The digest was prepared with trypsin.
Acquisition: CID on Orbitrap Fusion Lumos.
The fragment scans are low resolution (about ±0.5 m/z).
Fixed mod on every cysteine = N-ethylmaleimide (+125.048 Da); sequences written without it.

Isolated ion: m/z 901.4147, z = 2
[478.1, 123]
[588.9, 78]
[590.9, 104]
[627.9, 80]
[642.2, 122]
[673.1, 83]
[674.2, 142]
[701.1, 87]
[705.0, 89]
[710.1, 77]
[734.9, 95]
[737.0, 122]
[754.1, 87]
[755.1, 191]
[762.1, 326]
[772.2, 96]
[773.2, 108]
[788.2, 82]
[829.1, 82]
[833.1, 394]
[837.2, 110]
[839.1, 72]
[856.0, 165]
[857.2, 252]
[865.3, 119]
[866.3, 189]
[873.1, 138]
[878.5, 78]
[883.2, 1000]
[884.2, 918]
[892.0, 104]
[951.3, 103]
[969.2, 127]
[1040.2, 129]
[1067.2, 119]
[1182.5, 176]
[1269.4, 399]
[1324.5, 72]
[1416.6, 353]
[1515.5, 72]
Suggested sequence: TGQVFSDYAAGNLDTDK, 99%
Chemical formula: C77H116N20O30
Monoisotopic mass: 1800.8166 Da
Mass error: -1.0 ppm
Explained intensity: 37%
Bond coverage: 10 of 16
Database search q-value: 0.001
Cleavage: one end was not made by the enzyme
Residues whose order the peaks leave open: T1-Q3, Y8-A9, D14-K17
Ion assignments:
y4 478.1
y5 +L 590.9
y6 +N 705.0
y7 +G 762.1
y8 +A 833.1
y10 +YA 1067.2
y11 +D 1182.5
y12 +S 1269.4
y13 +F 1416.6
y14 +V 1515.5
b9 969.2
b10 +A 1040.2
b13 +GNL 1324.5
b9-H2O 951.3
parent-H2O++ 892.0